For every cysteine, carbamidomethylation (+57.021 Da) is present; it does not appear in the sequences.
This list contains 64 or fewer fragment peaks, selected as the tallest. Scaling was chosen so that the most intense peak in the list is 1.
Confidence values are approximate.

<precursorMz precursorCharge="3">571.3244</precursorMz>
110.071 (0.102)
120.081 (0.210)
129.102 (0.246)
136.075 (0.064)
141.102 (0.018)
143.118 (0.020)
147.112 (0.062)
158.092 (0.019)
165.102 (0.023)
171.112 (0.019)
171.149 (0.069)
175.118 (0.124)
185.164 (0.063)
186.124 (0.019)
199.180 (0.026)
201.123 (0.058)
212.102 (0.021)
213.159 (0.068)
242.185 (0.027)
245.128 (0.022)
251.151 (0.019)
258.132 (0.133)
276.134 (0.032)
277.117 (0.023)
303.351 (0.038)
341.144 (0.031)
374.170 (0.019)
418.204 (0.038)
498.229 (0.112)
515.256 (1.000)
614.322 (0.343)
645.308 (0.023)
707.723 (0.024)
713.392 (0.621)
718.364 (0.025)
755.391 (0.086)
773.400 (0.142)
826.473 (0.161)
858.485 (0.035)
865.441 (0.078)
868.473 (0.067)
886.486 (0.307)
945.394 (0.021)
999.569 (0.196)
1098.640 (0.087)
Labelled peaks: 175.118 -> y1 +R | 418.204 -> y3 +NE | 515.256 -> y4 +P | 258.132 -> y4^2+ | 614.322 -> y5 +V | 713.392 -> y6 +V | 826.473 -> y7 +I | 242.185 -> b2 +LK | 773.400 -> b7 | 886.486 -> b8 +I | 999.569 -> b9 +I | 1098.640 -> b10 +V | 158.092 -> y1-NH3 | 498.229 -> y4-NH3 | 755.391 -> b7-H2O | 868.473 -> b8-H2O | 858.485 -> a8 | 185.164 -> int(IV-CO) | 201.123 -> int(SI) | 212.102 -> int(PN) | 213.159 -> int(IV) | 341.144 -> int(PNE)
Best hit: LKLESDSIIVVPNER
Chance of being right: 0.98
Modified residues: none
Theoretical neutral mass: 1710.9516 Da
Cleavages seen: 8 of 14
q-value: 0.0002
Measured neutral mass: 1710.951 Da
Order taken from the database: L1-K2, L3-S7, N13-E14

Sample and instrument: The digest was prepared with trypsin.